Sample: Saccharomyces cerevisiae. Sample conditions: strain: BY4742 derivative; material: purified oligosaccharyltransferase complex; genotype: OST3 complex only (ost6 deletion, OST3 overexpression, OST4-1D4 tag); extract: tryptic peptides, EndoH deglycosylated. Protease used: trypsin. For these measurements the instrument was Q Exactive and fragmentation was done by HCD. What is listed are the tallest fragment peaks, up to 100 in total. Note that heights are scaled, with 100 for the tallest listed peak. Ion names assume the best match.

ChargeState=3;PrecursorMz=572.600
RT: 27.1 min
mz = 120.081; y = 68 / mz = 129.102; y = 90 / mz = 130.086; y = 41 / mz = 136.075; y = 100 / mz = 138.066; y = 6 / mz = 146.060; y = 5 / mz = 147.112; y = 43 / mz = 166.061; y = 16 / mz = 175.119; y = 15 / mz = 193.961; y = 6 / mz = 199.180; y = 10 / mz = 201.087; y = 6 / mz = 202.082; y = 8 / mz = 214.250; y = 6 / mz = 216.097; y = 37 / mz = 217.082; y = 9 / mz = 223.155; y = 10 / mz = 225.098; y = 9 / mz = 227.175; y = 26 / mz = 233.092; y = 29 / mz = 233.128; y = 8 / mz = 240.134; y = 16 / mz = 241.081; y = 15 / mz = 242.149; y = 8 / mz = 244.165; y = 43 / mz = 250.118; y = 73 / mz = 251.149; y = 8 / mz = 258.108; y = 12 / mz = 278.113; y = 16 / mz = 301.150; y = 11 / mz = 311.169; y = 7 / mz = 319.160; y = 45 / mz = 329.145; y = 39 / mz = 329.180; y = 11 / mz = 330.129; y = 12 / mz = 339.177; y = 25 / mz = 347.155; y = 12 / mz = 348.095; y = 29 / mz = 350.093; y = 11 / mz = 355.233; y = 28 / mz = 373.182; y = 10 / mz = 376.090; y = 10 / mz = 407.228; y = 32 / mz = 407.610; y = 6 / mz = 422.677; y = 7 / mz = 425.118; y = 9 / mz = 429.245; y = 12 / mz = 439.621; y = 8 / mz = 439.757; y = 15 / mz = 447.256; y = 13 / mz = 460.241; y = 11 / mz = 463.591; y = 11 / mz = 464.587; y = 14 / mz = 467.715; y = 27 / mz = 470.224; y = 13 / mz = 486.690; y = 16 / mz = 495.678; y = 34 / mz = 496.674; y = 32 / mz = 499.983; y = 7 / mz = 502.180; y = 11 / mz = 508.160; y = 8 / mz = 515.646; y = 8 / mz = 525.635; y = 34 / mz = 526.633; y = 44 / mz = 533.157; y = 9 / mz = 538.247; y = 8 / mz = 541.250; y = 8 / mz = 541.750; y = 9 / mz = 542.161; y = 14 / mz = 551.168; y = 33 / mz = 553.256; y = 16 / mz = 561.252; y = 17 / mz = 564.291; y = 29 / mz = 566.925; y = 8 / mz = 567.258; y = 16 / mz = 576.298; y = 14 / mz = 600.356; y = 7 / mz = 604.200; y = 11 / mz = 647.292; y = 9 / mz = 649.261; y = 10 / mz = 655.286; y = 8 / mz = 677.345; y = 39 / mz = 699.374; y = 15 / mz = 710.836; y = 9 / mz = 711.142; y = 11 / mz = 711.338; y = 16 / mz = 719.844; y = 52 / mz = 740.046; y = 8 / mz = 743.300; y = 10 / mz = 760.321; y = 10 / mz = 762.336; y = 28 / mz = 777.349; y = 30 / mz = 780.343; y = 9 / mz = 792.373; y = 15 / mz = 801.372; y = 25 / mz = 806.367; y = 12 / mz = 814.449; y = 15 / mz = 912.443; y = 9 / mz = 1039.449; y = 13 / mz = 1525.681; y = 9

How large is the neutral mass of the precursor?
Result 1714.778 Da; calc: (m/z − 1.00728) × 3.

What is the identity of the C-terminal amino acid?
Lysine [K].

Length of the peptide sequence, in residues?
The peptide is 14 residues long.

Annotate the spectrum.
136.075 imm Y, 129.102 y1-H2O, 250.118 a2, 120.081 imm F, 719.844 y12++, 319.160 y3, 147.112 y1, 130.086 y1-NH3, 677.345 y6, 777.349 b6, 339.177 y6++, 801.372 y13++, 278.113 b2, 711.338 y12-H2O++ isotope, 792.373 y7, 576.298 y5, 1039.449 b8, 447.256 y4, 470.224 y8++, 429.245 y4-H2O, 301.150 y3-H2O, 373.182 b3-H2O, 760.321 b6-NH3, 710.836 y12-H2O++, 566.925 parent-NH3+++

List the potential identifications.
- NYIRDDFDTEKGDK: 0.99

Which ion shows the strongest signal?
Identity of m/z 136.075: imm Y - the immonium ion of tyrosine.

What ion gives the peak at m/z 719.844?
The ion observed at m/z 719.844 is y12++. It represents the last 12 residues (IRDDFDTEKGDK), charge 2+.